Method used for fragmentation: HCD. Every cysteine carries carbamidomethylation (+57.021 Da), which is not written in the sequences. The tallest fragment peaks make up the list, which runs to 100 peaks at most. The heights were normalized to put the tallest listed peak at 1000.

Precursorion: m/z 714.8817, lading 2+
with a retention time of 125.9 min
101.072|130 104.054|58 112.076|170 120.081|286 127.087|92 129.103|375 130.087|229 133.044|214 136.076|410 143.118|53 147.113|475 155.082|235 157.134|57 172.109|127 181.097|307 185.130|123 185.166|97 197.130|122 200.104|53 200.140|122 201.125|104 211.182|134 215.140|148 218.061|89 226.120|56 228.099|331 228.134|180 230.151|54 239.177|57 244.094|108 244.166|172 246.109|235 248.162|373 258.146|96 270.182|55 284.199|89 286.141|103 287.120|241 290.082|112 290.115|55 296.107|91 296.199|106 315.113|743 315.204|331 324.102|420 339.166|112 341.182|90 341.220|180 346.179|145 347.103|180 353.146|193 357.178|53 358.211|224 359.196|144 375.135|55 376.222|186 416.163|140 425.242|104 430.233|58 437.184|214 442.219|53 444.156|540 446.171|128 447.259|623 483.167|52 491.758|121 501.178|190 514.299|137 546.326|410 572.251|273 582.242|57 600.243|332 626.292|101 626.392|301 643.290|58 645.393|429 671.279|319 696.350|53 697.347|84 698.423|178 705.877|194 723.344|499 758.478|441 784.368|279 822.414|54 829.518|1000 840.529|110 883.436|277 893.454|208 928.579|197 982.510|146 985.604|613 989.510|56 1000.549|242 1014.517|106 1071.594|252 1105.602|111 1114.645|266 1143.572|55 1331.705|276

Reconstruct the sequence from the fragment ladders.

The precursor sits at m/z 714.8817 with charge 2+, so the neutral mass is 1427.749 Da.

y series from the C-terminal end, starting value H2O + H+ (19.018):
y1 147.113: +128.095 = K
y2 248.162: +101.049 = T
y3 376.222: +128.060 = Q
y4 447.259: +71.037 = A
y5 546.326: +99.067 = V
y6 645.393: +99.067 = V
y7 758.478: +113.085 = L/I
y8 829.518: +71.040 = A
y9 928.579: +99.061 = V
y10 985.604: +57.025 = G
y11 1114.645: +129.041 = E
y13 1331.705: +217.060 = a gap (could be C(+57.02) + G, in either order)
The whole peptide (MH+) lies 97.05 above the last y ion, matching P

b ladder (N-terminus first), start = proton (1.007):
b2 155.082: +154.075 = a gap (could be G + P, in either order)
b3 315.113: +160.031 = C(+57.02)
b4 444.156: +129.043 = E
b5 501.178: +57.022 = G
b6 600.243: +99.065 = V
b7 671.279: +71.036 = A
b8 784.368: +113.089 = L/I
b9 883.436: +99.068 = V
b10 982.510: +99.074 = V

Across the two ladders, b 155.082 to the complement of y 1331.705: 57.02 = G

The matched peptide reads PGCEGVALVVAQTK and has a calculated mass of 1427.744 Da. Telling L from I takes more than these masses.

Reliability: 0.99
Assignments:
- 101.072: immonium Q
- 127.087: a2
- 129.103: y1-H2O
- 130.087: y1-NH3
- 133.044: immonium C(cam)
- 147.113: y1
- 155.082: b2
- 157.134: int. AL-CO
- 172.109: int. AQ-CO
- 185.130: int. AL
- 200.104: int. AQ
- 218.061: int. GC
- 228.134: int. GVA
- 230.151: y2-H2O
- 248.162: y2
- 270.182: int. VVA
- 284.199: int. VAL
- 286.141: int. EGV
- 287.120: a3
- 290.082: int. CE
- 315.113: b3
- 341.220: int. GVAL
- 347.103: int. GCE
- 357.178: int. EGVA
- 358.211: y3-H2O
- 359.196: y3-NH3
- 376.222: y3
- 416.163: a4
- 430.233: y4-NH3
- 444.156: b4
- 446.171: int. CEGV
- 447.259: y4
- 483.167: b5-H2O
- 501.178: b5
- 546.326: y5
- 572.251: a6
- 582.242: b6-H2O
- 600.243: b6
- 643.290: a7
- 645.393: y6
- 671.279: b7
- 705.877: p-H2O(2+)
- 758.478: y7
- 784.368: b8
- 829.518: y8
- 883.436: b9
- 928.579: y9
- 982.510: b10
- 985.604: y10
- 1114.645: y11
- 1331.705: y13